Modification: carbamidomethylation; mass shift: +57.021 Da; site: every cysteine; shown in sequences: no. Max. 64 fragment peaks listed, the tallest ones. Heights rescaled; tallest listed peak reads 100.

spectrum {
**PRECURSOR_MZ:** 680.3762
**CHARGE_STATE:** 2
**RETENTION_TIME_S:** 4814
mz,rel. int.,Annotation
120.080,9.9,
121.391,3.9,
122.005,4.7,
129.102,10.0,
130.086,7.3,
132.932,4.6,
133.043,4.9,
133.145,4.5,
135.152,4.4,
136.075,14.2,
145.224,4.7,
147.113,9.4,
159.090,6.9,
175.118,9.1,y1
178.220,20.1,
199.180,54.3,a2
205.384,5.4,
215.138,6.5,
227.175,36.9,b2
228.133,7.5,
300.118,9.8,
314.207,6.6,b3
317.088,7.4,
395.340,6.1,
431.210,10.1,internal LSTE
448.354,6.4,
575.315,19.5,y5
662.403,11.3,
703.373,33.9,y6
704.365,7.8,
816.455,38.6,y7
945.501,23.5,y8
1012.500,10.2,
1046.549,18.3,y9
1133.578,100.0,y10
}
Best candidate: LLSTELQAELSR - 99%
Modified residues: none
Calculated mass: 1358.7405 Da
Mass error: -2.0 ppm
Explained intensity: 65%
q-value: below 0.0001
Organism: Homo sapiens

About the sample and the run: organism=Homo sapiens. Sample conditions: material: retinal pigment epithelium, organelle-enriched fraction; clinical group: no AMD (Minnesota Grading System stage 1). Protease for the digest: trypsin. Instrument for these spectra: Orbitrap Fusion Lumos.